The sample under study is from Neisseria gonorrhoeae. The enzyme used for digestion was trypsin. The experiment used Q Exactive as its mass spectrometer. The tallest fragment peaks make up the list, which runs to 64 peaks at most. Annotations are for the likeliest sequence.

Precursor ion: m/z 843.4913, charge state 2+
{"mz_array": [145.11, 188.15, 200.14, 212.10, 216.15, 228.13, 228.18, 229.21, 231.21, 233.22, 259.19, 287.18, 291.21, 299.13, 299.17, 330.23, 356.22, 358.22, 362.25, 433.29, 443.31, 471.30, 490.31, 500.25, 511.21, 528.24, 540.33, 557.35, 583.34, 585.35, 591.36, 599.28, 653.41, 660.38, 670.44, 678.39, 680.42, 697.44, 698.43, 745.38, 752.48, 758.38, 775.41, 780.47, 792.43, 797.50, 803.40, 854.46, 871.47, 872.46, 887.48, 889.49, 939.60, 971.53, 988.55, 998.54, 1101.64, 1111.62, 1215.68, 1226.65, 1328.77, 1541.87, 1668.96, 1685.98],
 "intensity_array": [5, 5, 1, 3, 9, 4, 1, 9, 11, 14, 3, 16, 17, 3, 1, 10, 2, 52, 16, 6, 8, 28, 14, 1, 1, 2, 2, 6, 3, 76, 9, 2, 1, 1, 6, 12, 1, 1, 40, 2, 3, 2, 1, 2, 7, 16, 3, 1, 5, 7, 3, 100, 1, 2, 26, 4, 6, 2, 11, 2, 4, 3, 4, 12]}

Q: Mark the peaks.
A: intact tag at 145.11; a1+ at 188.15; int. LN-CO at 200.14; int. PN at 212.10; b1+ at 216.15; int. LN at 228.13; a2+ at 259.19; b2+ at 287.18; y1+ at 291.21; int. PNS at 299.13; int. ALN at 299.17; a3+ at 330.23; b3+ at 358.22; y2+ at 362.25; y3+ at 433.29; a4+ at 443.31; b4+ at 471.30; y4+ at 490.31; int. PNSTGA at 528.24; a5+ at 557.35; b5+ at 585.35; y5+ at 591.36; y6-H2O+ at 660.38; a6+ at 670.44; y6+ at 678.39; b6-H2O+ at 680.42; b6+ at 698.43; y7-NH3+ at 775.41; b7-NH3+ at 780.47; y7+ at 792.43; b7+ at 797.50; y8-H2O+ at 871.47; y8-NH3+ at 872.46; y8+ at 889.49; y9-NH3+ at 971.53; y9+ at 988.55; y10+ at 1101.64; y11+ at 1215.68; y12+ at 1328.77; parent+ at 1685.98

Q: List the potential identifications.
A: [iTRAQ4plex]-AAALNIVPNSTGAAK[iTRAQ4plex]
Confidence in the match: 0.99
Not ruled out: none found